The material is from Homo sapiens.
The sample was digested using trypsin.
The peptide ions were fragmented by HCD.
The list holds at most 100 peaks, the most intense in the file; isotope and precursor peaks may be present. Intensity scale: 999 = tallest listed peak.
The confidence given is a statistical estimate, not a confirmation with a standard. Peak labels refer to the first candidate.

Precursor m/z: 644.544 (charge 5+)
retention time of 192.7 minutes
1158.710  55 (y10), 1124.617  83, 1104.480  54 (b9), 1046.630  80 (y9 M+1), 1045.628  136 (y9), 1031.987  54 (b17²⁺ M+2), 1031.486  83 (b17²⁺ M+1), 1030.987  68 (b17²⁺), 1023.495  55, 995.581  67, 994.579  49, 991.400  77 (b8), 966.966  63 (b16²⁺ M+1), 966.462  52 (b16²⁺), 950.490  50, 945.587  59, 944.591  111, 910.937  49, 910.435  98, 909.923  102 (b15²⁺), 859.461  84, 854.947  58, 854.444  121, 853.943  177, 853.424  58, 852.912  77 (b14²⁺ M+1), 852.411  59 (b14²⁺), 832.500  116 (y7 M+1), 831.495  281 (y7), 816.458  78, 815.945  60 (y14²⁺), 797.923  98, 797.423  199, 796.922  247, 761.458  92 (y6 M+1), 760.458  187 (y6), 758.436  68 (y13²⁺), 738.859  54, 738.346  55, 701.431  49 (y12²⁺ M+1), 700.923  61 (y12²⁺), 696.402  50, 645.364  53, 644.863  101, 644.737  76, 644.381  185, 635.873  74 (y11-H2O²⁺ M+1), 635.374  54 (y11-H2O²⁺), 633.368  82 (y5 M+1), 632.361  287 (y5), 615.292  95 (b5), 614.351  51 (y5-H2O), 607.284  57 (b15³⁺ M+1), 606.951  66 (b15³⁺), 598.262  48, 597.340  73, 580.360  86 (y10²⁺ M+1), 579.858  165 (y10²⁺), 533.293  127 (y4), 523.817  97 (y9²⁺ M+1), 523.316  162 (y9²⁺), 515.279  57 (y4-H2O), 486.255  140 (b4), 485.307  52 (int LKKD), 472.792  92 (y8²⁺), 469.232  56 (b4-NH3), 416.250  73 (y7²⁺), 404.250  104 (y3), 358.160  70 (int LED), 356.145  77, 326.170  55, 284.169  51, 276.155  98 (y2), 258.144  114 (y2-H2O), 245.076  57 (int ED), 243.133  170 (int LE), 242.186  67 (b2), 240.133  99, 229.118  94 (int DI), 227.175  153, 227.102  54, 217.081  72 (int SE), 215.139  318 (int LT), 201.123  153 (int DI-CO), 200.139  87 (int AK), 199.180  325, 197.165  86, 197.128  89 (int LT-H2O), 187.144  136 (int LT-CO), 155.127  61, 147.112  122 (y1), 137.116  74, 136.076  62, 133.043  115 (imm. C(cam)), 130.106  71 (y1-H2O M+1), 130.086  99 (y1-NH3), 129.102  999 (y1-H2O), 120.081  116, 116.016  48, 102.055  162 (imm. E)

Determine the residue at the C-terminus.
Lysine (K)

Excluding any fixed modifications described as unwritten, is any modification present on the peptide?
Yes, the following: carbamidomethylation on C6.

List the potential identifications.
KLEDEC[Carbamidomethyl]SELKKDIDDLELTLAKVEKEK [firm]

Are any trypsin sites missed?
5 skipped, after K1, K10, K11, K22 and K25.